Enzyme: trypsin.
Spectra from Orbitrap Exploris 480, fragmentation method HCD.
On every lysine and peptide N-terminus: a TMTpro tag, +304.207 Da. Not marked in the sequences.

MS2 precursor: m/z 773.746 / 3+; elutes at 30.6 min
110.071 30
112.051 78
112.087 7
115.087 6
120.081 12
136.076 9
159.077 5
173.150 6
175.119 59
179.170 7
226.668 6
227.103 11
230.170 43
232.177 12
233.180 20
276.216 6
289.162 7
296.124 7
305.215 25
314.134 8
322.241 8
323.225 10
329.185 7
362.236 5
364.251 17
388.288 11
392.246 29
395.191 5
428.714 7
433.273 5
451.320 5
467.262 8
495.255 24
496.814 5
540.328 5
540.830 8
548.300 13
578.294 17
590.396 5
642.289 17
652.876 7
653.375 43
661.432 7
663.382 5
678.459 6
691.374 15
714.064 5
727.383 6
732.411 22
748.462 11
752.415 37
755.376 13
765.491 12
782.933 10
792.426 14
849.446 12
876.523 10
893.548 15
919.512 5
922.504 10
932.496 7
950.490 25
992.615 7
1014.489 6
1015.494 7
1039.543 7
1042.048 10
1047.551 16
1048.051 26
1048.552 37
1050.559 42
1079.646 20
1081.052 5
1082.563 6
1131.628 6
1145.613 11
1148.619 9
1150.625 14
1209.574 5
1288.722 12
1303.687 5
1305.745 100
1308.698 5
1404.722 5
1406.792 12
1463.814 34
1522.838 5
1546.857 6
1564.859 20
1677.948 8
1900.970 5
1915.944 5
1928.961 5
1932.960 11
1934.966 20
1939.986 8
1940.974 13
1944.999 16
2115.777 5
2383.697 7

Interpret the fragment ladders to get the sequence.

For precursor m/z 773.746 and charge 3+: neutral mass 2318.216 Da.

y series, read from the C-terminus, beginning at water plus a proton (19.018):
y1 175.119: +156.101 = R
y3 678.459: +503.340 = perhaps A + K(+304.21) (order unknown)
y4 765.491: +87.032 = S
y5 893.548: +128.057 = Q
y6 992.615: +99.067 = V
y7 1079.646: +87.031 = S
y9 1305.745: +226.099 = perhaps E + P (order unknown)
y10 1406.792: +101.047 = T
y11 1463.814: +57.022 = G
y12 1564.859: +101.045 = T
y13 1677.948: +113.089 = L/I
Last y ion to whole peptide (MH+): 641.28 = a gap, not read here

Reading the b ions from the N-terminus, with a proton (1.007) as the start:
b1 392.246: +391.239 = S with the terminal +304.21
b2 495.255: +103.009 = C
b3 642.289: +147.034 = M(+15.99)
b4 755.376: +113.087 = L/I
b? 1014.489: +259.113 = perhaps C + R, or M + Q (order unknown)

These steps get as far as SCM(ox)LTGT(226.099 Da)SVQS(503.340 Da)R, leaving the gaps open. Read L as L or I.

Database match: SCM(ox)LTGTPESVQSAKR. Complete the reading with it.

PE accounts for the 226.099 gap (calc. 226.095).
AK(tmtpro) accounts for the 503.340 gap (calc. 503.339).
Whole peptide: calculated 2318.222 Da, measured 2318.216.

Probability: 0.99
Assigned peaks: y9 at 1305.745; y1 at 175.119; y9++ at 653.375; p-CH4SO+++ at 752.415; y11 at 1463.814; b1 at 392.246; cleaved tag at 305.215; b7-CH4SO at 950.490; b2 at 495.255; y11++ at 732.411; y7 at 1079.646; y12 at 1564.859; b3 at 642.289; a1 at 364.251; b3-CH4SO at 578.294; b8-CH4SO at 1047.551; b4-CH4SO at 691.374; y5 at 893.548; b5-CH4SO at 792.426; b4 at 755.376; y4 at 765.491; b6-CH4SO at 849.446; y9-NH3 at 1288.722; y10 at 1406.792; y4-NH3 at 748.462; y12++ at 782.933; y5-NH3 at 876.523; a2 at 467.262; y13 at 1677.948; int. PES at 314.134; int. PES-H2O at 296.124; y6 at 992.615; y3-NH3 at 661.432; R-NH3 immonium at 112.087; y12-H2O at 1546.857; a4 at 727.383; y3 at 678.459; b7 at 1014.489; y7++ at 540.328; y2-NH3 at 590.396; y6++ at 496.814